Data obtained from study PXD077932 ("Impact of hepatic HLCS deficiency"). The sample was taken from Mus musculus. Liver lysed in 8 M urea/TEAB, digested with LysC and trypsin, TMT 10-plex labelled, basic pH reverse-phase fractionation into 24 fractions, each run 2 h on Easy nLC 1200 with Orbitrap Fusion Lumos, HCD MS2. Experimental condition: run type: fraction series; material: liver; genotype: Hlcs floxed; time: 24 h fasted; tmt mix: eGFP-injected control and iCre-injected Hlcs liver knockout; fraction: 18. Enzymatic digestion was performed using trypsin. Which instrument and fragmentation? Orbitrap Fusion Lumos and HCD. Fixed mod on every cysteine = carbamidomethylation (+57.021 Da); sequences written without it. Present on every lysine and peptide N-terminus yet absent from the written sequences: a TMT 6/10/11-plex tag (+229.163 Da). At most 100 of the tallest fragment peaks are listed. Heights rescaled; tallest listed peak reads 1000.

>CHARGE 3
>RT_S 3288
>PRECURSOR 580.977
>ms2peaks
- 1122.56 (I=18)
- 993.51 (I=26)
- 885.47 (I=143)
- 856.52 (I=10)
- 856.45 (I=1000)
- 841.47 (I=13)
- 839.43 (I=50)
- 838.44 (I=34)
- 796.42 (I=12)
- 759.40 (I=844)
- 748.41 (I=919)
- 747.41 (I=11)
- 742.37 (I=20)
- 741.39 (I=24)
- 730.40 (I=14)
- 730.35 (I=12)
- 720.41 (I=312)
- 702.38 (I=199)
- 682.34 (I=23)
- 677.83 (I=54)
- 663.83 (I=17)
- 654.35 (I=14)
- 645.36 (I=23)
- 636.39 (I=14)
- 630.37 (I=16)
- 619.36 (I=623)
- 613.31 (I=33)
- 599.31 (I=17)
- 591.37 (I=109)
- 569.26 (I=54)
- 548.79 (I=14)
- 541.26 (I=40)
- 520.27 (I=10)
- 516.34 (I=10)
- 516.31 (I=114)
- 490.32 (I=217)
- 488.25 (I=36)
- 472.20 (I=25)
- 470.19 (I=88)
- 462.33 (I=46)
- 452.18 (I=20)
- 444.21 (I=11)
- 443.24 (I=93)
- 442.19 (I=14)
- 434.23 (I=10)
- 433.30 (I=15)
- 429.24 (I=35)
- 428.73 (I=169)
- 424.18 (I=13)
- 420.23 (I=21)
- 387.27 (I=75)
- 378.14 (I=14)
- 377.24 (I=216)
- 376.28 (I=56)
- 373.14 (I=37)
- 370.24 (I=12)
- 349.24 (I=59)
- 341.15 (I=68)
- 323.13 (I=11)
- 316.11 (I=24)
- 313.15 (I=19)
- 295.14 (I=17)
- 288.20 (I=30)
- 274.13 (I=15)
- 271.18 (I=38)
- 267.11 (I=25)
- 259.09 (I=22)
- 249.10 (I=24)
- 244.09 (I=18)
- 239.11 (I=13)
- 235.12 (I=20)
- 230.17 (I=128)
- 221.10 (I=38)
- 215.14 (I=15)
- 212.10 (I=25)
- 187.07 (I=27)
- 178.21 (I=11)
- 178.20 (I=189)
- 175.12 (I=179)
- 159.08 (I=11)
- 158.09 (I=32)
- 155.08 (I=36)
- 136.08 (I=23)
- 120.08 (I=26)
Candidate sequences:
- FLEEHPGGEEVLR	99%
Modified residues: only the fixed ones; Molecular formula: C75[13C]4H122N19[15N]O24; Calculated monoisotopic mass: 1739.9045 Da; Bonds covered: 12 of 12; Protein: Cytochrome b5 (Cyb5a, P56395); Location: 40-52; Measured neutral mass: 1739.909 Da
Peaks accounted for:
- 856.45: y8
- 748.41: b4
- 759.40: y7
- 619.36: b3
- 720.41: a4
- 490.32: b2
- 377.24: b1
- 702.38: y6
- 175.12: y1
- 428.73: y8 2+
- 885.47: b5
- 230.17: intact tag
- 516.31: y4
- 591.37: a3
- 443.24: b5 2+
- 470.19: internal-PGGEE
- 387.27: y3
- 341.15: internal-PGGE
- 349.24: a1
- 677.83: b10 2+
- 569.26: internal-PGGEEV
- 839.43: y8-NH3
- 462.33: a2
- 271.18: y2-NH3
- 373.14: internal-GGEE
- 155.08: internal-PG
- 488.25: y9-H2O 2+
- 838.44: y8-H2O
- 613.31: b9 2+
- 158.09: y1-NH3
- 288.20: y2
- 187.07: internal-GE
- 120.08: Imm-F
- 993.51: y9
- 267.11: internal-EH
- 212.10: internal-PGG
- 741.39: y7-H2O
- 249.10: internal-EH-H2O
- 316.11: internal-GEE
- 645.36: y5
- 259.09: internal-EE
- 742.37: y7-NH3
- 235.12: internal-HP
- 1122.56: y10
- 244.09: internal-GGE
- 548.79: b8 2+
- 730.40: b4-H2O
- 239.11: internal-EH-CO
- 370.24: y3-NH3
- 159.08: internal-GE-CO
- 520.27: b7 2+
- 434.23: b5-H2O 2+